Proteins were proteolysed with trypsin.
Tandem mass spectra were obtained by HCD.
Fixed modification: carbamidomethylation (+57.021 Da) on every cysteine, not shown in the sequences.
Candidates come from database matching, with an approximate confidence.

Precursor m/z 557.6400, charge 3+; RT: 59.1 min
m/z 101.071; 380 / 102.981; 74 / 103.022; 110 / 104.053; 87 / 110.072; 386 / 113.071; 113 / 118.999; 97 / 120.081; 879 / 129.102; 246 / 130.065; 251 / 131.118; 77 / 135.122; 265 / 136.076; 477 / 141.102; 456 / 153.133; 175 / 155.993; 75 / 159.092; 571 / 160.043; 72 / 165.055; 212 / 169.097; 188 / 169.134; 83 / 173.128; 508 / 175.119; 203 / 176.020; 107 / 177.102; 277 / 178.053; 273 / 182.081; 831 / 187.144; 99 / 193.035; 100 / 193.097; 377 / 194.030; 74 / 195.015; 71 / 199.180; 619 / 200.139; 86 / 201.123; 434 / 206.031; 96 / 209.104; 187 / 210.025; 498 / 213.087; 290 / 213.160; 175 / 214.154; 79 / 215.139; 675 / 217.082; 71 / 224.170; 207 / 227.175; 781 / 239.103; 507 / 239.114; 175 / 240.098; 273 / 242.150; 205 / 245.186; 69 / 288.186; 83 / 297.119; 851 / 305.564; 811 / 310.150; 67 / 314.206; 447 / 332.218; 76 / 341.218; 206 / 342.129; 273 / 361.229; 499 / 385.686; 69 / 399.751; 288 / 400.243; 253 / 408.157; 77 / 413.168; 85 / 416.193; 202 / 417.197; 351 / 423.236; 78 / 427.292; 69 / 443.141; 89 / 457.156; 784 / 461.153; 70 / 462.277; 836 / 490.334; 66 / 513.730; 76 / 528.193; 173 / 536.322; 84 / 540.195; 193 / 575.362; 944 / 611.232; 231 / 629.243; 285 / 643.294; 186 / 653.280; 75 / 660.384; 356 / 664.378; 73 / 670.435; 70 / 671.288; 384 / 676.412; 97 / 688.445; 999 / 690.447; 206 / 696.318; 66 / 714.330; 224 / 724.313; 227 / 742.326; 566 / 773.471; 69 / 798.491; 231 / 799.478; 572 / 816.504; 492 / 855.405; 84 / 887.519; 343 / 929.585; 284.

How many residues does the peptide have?
15 residues in total.

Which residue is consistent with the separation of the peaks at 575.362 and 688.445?
The peaks are 113.083 apart, matching leucine or isoleucine (L/I) with residue mass 113.084.

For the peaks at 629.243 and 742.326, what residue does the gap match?
gap=113.083; residue=leucine or isoleucine (L/I); residue mass=113.084

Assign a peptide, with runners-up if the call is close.
APDEDTLIQLLTHAK(+6.02) (prob. 0.99)

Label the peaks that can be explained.
imm(Q) (101.07), imm(H) (110.07), y1-H2O (135.12), a2 (141.10), y1 (153.13), b2 (169.10), y2 (224.17), y5 2+ (288.19), int. THA (310.15), int. PDE (342.13), y3 (361.23), y7-H2O 2+ (399.75), y7-NH3 2+ (400.24), b4 (413.17), int. LTHA (423.24), int. PDED (457.16), int. DEDT (461.15), y4 (462.28), b5 (528.19), y5 (575.36), b6-H2O (611.23), b6 (629.24), y6-H2O (670.44), int. PDEDTL (671.29), y6 (688.45), a7 (714.33), b7-H2O (724.31), b7 (742.33), y7-H2O (798.49), y7-NH3 (799.48), y7 (816.50), b8 (855.41), y8 (929.59)

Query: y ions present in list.
y1, y2, y3, y4, y5, y6, y7 and y8.

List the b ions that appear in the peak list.
b2, b4, b5, b6, b7 and b8.

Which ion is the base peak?
The ion observed at m/z 688.445 is y6. It represents the last 6 residues (LLTHAK), charge 1+.

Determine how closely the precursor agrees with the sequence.
The calculated m/z equals 557.6400; accordingly, the error equals 0.0 ppm.